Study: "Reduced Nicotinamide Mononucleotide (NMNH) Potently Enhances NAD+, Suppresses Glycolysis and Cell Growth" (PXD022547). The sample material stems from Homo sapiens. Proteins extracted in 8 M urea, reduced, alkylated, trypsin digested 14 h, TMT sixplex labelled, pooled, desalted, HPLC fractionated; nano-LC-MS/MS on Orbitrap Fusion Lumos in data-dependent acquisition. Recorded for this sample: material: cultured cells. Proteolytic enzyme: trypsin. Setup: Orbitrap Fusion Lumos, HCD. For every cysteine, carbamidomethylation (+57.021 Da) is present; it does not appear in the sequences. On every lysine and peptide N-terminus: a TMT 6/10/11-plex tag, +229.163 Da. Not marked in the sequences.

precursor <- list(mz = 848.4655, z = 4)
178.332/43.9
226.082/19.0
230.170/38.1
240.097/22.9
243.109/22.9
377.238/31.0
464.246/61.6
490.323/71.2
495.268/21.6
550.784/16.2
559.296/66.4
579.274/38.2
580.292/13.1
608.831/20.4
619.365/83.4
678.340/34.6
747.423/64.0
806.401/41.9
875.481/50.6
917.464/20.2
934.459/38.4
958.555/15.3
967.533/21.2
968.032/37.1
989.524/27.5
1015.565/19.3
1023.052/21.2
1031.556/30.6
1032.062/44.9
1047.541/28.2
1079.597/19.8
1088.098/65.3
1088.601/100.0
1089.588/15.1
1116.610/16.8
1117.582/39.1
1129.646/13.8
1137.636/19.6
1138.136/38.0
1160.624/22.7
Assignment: FLEQQNQVLQTKWELLQQVDTSTR, confident
Molecular formula: C145[13C]8H246N38[15N]2O46
Matched intensity: 79%
Bond coverage: 18 of 23
Taxon: Homo sapiens
Precursor neutral mass: 3389.833 Da
Order not shown by the fragments: T11-K12, W13-E14, T21-R24
Fragment assignments:
* 464.246 = y4
* 579.274 = y5
* 678.340 = y6
* 806.401 = y7
* 934.459 = y8
* 1047.541 = y9
* 1160.624 = y10
* 967.533 = y14^2
* 1031.556 = y15^2
* 1088.098 = y16^2
* 1137.636 = y17^2
* 377.238 = b1
* 490.323 = b2
* 619.365 = b3
* 747.423 = b4
* 875.481 = b5
* 989.524 = b6
* 1117.582 = b7
* 958.555 = b12^2
* 1023.052 = y15-NH3^2
* 1079.597 = y16-NH3^2
* 1089.588 = a7
* 243.109 = int QN
* 230.170 = tag ion
* 968.032 = y14^2+i
* 1032.062 = y15^2+i
* 1088.601 = y16^2+i
* 1138.136 = y17^2+i